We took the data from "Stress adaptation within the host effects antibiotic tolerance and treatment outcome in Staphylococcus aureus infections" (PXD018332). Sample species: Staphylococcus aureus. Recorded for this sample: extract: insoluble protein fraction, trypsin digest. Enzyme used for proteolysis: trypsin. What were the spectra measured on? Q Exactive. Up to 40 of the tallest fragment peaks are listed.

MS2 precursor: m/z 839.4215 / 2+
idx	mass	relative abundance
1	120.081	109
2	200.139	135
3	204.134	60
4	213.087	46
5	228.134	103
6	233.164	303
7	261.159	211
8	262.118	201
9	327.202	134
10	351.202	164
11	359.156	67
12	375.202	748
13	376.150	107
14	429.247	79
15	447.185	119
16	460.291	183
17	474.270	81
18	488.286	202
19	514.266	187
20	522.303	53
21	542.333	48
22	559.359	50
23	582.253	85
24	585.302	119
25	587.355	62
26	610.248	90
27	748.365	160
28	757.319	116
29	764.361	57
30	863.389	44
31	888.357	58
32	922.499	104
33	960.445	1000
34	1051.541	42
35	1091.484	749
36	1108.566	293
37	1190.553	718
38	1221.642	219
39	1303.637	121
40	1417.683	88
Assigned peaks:
120.081  imm. F
200.139  int NI-CO
204.134  y2
213.087  int PD
228.134  int NI
233.164  a2
261.159  b2
262.118  int FN
327.202  int NIV
351.202  y3
375.202  b3
376.150  int PDY
447.185  int PDYA
460.291  a4
474.270  int FNIV
488.286  b4
514.266  y4
559.359  a5
585.302  y5
587.355  b5
610.248  int PDYAY
748.365  y6
757.319  int PDYAYF
863.389  y7
960.445  y8
1091.484  y9
1190.553  y10
1303.637  y11
1417.683  y12
Rank 1: LFNIVMPDYAYFGK
Match probability: 0.99
Modified residues: none; Elemental formula: C82H116N16O20S; Error: +0.7 ppm; Bond coverage: 11 of 13; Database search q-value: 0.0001; Measured neutral mass: 1676.828 Da